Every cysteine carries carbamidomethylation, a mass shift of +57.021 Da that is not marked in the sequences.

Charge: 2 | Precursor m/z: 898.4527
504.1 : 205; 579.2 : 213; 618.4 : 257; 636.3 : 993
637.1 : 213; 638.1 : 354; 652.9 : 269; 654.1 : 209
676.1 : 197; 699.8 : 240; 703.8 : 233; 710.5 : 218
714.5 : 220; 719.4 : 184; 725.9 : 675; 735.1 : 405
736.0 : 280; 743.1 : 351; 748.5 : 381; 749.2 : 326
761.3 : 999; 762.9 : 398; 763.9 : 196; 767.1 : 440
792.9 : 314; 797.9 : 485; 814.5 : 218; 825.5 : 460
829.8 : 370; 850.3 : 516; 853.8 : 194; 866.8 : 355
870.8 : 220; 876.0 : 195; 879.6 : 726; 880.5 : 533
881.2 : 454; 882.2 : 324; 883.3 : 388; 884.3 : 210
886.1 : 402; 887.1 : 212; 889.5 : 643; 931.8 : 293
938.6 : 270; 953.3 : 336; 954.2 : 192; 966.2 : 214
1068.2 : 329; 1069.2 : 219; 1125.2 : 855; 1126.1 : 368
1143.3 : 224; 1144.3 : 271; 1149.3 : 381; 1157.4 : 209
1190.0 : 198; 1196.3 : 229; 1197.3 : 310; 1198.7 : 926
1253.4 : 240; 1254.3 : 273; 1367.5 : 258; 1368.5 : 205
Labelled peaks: 636.3 [y6] | 1125.2 [y11] | 889.5 [p-H2O²⁺] | 735.1 [y7] | 1126.1 [y11 isotope] | 953.3 [y9] | 1068.2 [y10] | 652.9 [b7-H2O] | 1367.5 [y14] | 1253.4 [y13] | 1196.3 [y12] | 1143.3 [b12-NH3] | 1069.2 [y10 isotope] | 579.2 [y5] | 637.1 [y6 isotope] | 504.1 [y4-H2O] | 1368.5 [y14 isotope] | 954.2 [y9 isotope]
Best hit: LVDTNGAGDAFVGGFLSR
Confidence: 0.99
Modifications: none
Calculated mass: 1794.8901 Da
Intensity explained: 28%
Bonds covered: 9 of 17
Protein: Adenosine kinase (KP509_22G070900, A0A8T2S685)
Measured neutral mass: 1794.891 Da

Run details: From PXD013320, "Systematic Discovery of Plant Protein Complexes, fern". The sample was sourced from Ceratopteris richardii. Recorded for this sample: run type: fraction series; material: frond extract; extract: native extract, size exclusion chromatography. Digested with trypsin. Recorded on Orbitrap Fusion. Low-resolution MS/MS; allow 0.5 m/z on fragment masses.